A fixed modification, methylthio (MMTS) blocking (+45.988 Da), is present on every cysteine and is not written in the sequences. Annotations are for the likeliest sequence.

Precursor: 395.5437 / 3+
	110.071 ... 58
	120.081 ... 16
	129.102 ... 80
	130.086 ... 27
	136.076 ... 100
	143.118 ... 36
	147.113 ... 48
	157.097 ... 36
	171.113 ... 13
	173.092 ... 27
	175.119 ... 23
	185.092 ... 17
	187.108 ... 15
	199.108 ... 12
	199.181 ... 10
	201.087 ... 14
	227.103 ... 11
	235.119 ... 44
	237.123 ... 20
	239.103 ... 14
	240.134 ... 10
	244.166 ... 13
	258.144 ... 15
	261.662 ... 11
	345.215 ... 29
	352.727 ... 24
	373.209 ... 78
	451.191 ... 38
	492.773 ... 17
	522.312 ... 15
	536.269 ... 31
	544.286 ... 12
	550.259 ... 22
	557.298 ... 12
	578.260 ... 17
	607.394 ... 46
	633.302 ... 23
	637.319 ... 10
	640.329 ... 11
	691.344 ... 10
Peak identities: {"y1": 147.113, "y3": 345.215, "y5": 557.298, "y9^2": 492.773, "b2": 201.087, "y1-18": 129.102, "y1-17": 130.086, "a2": 173.092}
Candidates:
1) AEGLEKPDPTK, probability 90%
Molecular formula: C51H85N13O19 | Theoretical neutral mass: 1183.6085 Da | Share of listed intensity explained: 24% | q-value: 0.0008 | From protein: Zinc finger CCHC domain-containing protein 17 (Zcchc17, A6ISP0) | Protein positions: 170-180 | Protein's organism: Rattus norvegicus | Stretches of unproven order: A1-E2, G3-K6, P7-D8, P9-T10

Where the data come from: Sample: Rattus norvegicus. Recorded for this sample: strain: BXH6 recombinant inbred; material: liver; genotype: wild type. The peptides result from digestion with trypsin. Precursors were fragmented using HCD; instrument: Orbitrap Exploris 480.